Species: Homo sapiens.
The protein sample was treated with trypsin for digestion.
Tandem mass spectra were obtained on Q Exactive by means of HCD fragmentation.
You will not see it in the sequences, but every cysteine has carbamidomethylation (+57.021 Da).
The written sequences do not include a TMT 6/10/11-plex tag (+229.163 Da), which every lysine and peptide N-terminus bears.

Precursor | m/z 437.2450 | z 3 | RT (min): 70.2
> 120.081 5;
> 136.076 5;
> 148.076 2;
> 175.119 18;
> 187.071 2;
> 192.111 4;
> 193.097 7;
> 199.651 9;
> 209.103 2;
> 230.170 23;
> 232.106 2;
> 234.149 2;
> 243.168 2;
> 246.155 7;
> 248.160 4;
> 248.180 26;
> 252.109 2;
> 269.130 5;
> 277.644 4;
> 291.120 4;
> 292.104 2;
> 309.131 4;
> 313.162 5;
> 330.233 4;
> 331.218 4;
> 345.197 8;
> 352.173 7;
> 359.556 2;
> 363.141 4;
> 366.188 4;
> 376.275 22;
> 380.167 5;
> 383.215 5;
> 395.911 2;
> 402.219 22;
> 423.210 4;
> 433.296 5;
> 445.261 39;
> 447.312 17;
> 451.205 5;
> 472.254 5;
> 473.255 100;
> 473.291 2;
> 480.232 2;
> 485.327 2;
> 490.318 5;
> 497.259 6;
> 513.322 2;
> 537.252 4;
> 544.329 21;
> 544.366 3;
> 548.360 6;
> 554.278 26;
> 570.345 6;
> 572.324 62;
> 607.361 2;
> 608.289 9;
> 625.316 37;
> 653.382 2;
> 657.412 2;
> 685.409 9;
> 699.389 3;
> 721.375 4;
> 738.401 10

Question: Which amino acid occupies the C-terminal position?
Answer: Arginine, i.e. R.

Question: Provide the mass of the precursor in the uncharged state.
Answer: First m/z − 1.00728, then × 3: 1308.713 Da.

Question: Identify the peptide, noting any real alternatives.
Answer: DGAVLAGNHAR
Match probability: 0.99

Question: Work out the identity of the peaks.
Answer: {"175.119": "y(1)", "192.111": "y(3)^2", "209.103": "int HA", "230.170": "tag ion", "246.155": "y(2)", "252.109": "int NH", "269.130": "y(5)-NH3^2", "277.644": "y(5)^2", "309.131": "int GNH", "313.162": "y(6)^2", "345.197": "b(1)", "366.188": "y(3)-NH3", "380.167": "int AGNH", "383.215": "y(3)", "402.219": "b(2)", "445.261": "a(3)", "473.255": "b(3)", "480.232": "y(4)-NH3", "497.259": "y(4)", "537.252": "y(5)-NH3", "544.329": "a(4)", "554.278": "y(5)", "572.324": "b(4)", "608.289": "y(6)-NH3", "625.316": "y(6)", "657.412": "a(5)", "685.409": "b(5)", "721.375": "y(7)-NH3", "738.401": "y(7)"}